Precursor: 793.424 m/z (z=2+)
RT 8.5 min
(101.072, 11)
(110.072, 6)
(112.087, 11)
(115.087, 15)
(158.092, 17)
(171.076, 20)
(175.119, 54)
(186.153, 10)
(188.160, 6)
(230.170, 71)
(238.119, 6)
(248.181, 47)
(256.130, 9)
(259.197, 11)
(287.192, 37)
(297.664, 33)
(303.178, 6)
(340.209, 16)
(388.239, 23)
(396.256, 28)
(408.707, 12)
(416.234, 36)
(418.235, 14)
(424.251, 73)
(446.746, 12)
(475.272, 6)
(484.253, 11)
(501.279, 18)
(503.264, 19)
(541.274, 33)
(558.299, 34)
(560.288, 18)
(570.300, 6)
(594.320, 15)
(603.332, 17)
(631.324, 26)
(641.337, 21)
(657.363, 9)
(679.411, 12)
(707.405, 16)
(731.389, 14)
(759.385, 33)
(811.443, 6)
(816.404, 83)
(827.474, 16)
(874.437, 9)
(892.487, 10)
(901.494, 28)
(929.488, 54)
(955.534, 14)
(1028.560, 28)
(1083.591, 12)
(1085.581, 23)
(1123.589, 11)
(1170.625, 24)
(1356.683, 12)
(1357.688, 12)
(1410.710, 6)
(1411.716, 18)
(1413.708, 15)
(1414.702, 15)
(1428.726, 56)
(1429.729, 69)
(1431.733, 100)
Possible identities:
#1 [TMT6plex]-GESGAQGLVGPTGAR	high
Formula: C63[13C]4H113N20[15N]O23; Calculated mass: 1584.8423 Da; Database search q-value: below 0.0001; Taxon: Danio rerio; Order not fixed by the main ion series: P11-T12, G13-A14
Peak labels: 175.119 is y1 +R | 303.178 is y3 +GA | 501.279 is y5 +PT | 558.299 is y6 +G | 657.363 is y7 +V | 827.474 is y9 +GL | 955.534 is y10 +Q | 1083.591 is y12 +GA | 1170.625 is y13 +S | 287.192 is b1 +[TMT6plex]-G | 416.234 is b2 +E | 503.264 is b3 +S | 560.288 is b4 +G | 631.324 is b5 +A | 759.385 is b6 +Q | 816.404 is b7 +G | 929.488 is b8 +L | 1028.560 is b9 +V | 1085.581 is b10 +G | 158.092 is y1-NH3 | 484.253 is y5-NH3 | 541.274 is y6-NH3 | 641.337 is y14-H2O 2+ | 259.197 is a1 | 388.239 is a2 | 475.272 is a3 | 603.332 is a5 | 731.389 is a6 | 901.494 is a8 | 238.119 is int(GPT-H2O) | 256.130 is int(GPT) | 101.072 is Q immonium | 112.087 is R-NH3 immonium | 230.170 is whole tag

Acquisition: Organism: Danio rerio. The sample: material: testis; time: 21 days exposure. Digestion protease: trypsin. The peptides were measured on Q Exactive.